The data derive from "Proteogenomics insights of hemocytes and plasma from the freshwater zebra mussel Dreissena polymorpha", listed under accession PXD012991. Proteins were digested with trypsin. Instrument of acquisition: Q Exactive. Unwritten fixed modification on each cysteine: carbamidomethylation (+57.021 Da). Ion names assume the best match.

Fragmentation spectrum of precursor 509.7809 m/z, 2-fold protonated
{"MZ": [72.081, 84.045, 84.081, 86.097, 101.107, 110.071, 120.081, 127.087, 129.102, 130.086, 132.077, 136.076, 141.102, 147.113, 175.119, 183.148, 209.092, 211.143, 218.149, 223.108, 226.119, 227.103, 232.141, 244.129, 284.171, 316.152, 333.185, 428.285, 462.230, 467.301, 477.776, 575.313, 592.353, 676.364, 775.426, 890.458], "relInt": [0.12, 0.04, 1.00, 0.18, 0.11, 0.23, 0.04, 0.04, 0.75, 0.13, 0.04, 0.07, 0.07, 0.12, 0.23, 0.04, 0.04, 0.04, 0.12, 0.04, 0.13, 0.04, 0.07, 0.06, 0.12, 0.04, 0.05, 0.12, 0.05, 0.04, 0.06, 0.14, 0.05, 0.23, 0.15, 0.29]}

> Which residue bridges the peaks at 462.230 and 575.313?
A gap of 113.083 fits leucine or isoleucine (L/I), residue mass 113.084.

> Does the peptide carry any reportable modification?
The answer is no.

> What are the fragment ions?
175.119 = y(1) +R, 333.185 = y(3) +AS, 462.230 = y(4) +E, 575.313 = y(5) +L, 676.364 = y(6) +T, 775.426 = y(7) +V, 890.458 = y(8) +D, 244.129 = b(2) +KD, 223.108 = y(4)-NH3++, 226.119 = b(2)-H2O, 227.103 = b(2)-NH3, 101.107 = a(1), 316.152 = internal DVT, 72.081 = immonium V, 84.045 = immonium E-H2O, 84.081 = immonium K-NH3, 86.097 = immonium L/I

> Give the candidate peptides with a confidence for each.
KDVTLEASR
ID confidence: 99%
Close rivals: none close

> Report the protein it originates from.
Serine/threonine-protein phosphatase 2A 55 kDa regulatory subunit B (DPMN_098392, A0A9D4LEL6), residues 418 to 426.